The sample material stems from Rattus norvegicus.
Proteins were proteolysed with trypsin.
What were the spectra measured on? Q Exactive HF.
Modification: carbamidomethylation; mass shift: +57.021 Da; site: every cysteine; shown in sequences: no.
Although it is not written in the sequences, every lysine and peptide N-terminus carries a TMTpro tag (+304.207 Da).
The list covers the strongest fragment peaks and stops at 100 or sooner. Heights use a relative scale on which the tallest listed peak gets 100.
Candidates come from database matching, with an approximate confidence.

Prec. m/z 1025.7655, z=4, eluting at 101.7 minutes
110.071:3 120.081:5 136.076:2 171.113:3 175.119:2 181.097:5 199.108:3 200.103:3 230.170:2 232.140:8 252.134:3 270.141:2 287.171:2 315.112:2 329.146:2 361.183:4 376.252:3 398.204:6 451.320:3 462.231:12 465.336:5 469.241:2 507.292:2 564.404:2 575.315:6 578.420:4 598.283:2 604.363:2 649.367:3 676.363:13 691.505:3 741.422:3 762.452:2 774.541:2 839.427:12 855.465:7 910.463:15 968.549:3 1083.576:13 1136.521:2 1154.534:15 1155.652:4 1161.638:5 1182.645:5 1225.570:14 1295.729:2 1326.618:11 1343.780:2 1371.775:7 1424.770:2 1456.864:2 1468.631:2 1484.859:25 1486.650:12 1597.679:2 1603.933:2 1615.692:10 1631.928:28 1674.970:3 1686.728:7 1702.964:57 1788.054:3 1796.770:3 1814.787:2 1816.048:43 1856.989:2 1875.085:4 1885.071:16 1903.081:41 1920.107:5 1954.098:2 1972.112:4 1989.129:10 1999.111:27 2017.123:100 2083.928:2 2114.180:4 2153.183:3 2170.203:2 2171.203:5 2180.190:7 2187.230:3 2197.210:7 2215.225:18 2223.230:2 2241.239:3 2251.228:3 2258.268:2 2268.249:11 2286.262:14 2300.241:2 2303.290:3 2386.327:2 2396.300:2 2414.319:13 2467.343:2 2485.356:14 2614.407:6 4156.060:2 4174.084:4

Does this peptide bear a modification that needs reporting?
No, none to report.

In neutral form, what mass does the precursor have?
It comes to 4099.033 Da, via (m/z − 1.00728) × 4.

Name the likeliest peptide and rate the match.
AMAAINERPIIFALSNPTAQAECTAEDAYTLTEGR
ID confidence: near certain
Not ruled out: none close

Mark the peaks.
ion	m/z
y1	175.119
y2	232.140
y3	361.183
y3++	181.097
y4	462.231
y5	575.315
y6	676.363
y7	839.427
y8	910.463
y10	1154.534
y11	1225.570
y12	1326.618
y13	1486.650
y14	1615.692
y15	1686.728
y16	1814.787
y19	2083.928
b1	376.252
b2	507.292
b4	649.367
b5	762.452
b8	1161.638
b10	1371.775
b11	1484.859
b12	1631.928
b13	1702.964
b14	1816.048
b15	1903.081
b16	2017.123
b17	2114.180
b18	2215.225
b19	2286.262
b20	2414.319
b21	2485.356
b22	2614.407
y10-H2O	1136.521
y13-H2O	1468.631
y14-H2O	1597.679
y16-H2O	1796.770
b15-H2O	1885.071
b16-H2O	1999.111
b18-H2O	2197.210
b19-H2O	2268.249
b20-H2O	2396.300
b21-H2O	2467.343
a10	1343.780
a11	1456.864
a12	1603.933
a13	1674.970
a14	1788.054
a15	1875.085
a16	1989.129
a18	2187.230
a19	2258.268
a20	2386.327
PT-CO internal	171.113
PT internal	199.108
AQ internal	200.103
QAE internal	329.146
PTAQ internal	398.204
PTAQA internal	469.241
PTAQAE internal	598.283
immonium F	120.081
immonium Y	136.076

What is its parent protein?
Malic enzyme (Me2, A0A0G2K502), residues 420 to 454.

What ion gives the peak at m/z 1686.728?
m/z 1686.728 represents y15, namely the last 15 residues (AECTAEDAYTLTEGR), charge 1+.

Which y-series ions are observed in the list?
y1, y2, y3, y4, y5, y6, y7, y8, y10, y11, y12, y13, y14, y15, y16 and y19.